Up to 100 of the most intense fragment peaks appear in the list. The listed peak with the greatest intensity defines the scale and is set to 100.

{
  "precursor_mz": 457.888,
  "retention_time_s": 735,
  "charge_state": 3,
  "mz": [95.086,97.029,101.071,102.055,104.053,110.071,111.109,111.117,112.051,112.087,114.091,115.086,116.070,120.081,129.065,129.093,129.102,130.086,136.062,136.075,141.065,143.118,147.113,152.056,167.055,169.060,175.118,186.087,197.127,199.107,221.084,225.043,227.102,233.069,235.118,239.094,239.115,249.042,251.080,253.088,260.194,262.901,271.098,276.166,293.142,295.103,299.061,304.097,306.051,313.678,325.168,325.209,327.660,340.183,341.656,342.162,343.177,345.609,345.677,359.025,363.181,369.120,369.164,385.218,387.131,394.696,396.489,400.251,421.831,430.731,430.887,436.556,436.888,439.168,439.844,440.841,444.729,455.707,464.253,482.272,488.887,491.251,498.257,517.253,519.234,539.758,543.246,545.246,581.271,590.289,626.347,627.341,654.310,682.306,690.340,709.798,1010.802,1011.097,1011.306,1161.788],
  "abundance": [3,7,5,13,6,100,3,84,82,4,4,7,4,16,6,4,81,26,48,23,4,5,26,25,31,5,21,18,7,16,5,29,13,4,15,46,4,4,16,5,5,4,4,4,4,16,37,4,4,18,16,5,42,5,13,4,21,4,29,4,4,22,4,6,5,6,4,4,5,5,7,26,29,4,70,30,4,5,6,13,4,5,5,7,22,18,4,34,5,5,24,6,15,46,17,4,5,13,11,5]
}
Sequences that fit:
#1 GREMAHPELGM[Oxidation]K (prob. 98%)
Formula: C56H94N18O18S2 | Share of listed intensity explained: 37% | Bond coverage: 6 of 11 | Protein match: Translation initiation factor IF-3 (infC, B8H312) | Location: 129-140 | Taxon: Caulobacter vibrioides | Order taken from the database: G1-E3, M4-A5, P7-E8, L9-G10
Peak annotations:
- Imm-E, 102.055
- Imm-M, 104.053
- Imm-H, 110.071
- Imm-R-17, 112.087
- y1-18, 129.102
- y1-17, 130.086
- y1, 147.113
- y6-64^2+, 313.678
- b3-18, 325.168
- int(PEL), 340.183
- b6^2+, 341.656
- b3, 343.177
- y6^2+, 345.677
- y4-64, 400.251
- prec-64^3+, 436.556
- prec-64^3+ M+1, 436.888
- y4, 464.253
- a5, 517.253
- b10^2+, 539.758
- b5, 545.246
- y6-64, 626.347
- a6, 654.310
- b6, 682.306
- y6, 690.340

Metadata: In terms of species, the sample is from Caulobacter vibrioides NA1000. Experimental condition: strain: NA1000; material: cells; genotype: wild type; time: exponential phase; medium: PYE; extract: SCX fraction, IMAC phosphopeptide enrichment. Cleaved with trypsin. Tandem mass spectra were obtained on Q Exactive by means of HCD fragmentation.